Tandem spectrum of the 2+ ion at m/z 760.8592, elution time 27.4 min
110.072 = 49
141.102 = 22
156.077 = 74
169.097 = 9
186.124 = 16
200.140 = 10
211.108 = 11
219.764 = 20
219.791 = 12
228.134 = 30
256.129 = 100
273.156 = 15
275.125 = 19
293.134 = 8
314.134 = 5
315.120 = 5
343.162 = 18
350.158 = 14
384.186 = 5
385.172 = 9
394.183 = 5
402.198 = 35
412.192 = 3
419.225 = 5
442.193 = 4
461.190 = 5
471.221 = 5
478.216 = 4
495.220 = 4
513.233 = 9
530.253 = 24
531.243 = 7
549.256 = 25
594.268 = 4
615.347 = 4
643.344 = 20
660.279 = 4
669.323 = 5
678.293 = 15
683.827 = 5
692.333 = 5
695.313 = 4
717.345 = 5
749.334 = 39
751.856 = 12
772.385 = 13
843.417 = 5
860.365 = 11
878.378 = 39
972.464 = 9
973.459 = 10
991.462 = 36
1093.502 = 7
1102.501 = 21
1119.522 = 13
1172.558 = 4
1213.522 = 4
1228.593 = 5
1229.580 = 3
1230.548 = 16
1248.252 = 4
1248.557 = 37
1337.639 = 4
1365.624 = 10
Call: SK(+57.02)EQLEAEAQGHH
How sure: 0.70
Runners-up: (+57.02)-SKEQLEAEAQGHH (0.05); another sequence or form (0.25)
Too few site-determining ions to place the modification firmly.
Peak identities (best match):
m/z 110.072: imm(H)
m/z 156.077: y1
m/z 256.129: b2-NH3
m/z 273.156: b2
m/z 275.125: y2-H2O
m/z 293.134: y2
m/z 350.158: y3
m/z 384.186: b3-H2O
m/z 385.172: b3-NH3
m/z 394.183: internal-AQGH
m/z 402.198: b3
m/z 461.190: y4-NH3
m/z 478.216: y4
m/z 513.233: b4-NH3
m/z 530.253: b4
m/z 549.256: y5
m/z 615.347: a5
m/z 643.344: b5
m/z 660.279: y6-H2O
m/z 678.293: y6
m/z 717.345: y12++
m/z 749.334: y7
m/z 751.856: precursor-H2O++
m/z 772.385: b6
m/z 843.417: b7
m/z 860.365: y8-H2O
m/z 878.378: y8
m/z 972.464: b8
m/z 973.459: y9-H2O
m/z 991.462: y9
m/z 1102.501: y10-NH3
m/z 1119.522: y10
m/z 1228.593: b11
m/z 1230.548: y11-H2O
m/z 1248.557: y11
m/z 1337.639: a12
m/z 1365.624: b12

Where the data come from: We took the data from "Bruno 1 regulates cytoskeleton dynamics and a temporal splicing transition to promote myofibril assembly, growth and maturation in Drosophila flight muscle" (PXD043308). The sample analysed here came from Drosophila melanogaster. Dissected flight muscle (30 flies per sample) processed with iST kit (trypsin); peptides separated on 25 cm C18 nanoLC column, 100 min gradient; Q Exactive HF, data-dependent top-10 acquisition, label-free. Conditions of this sample: material: flight muscle. Protein cleavage by trypsin. Data were collected with HCD fragmentation on Q Exactive HF.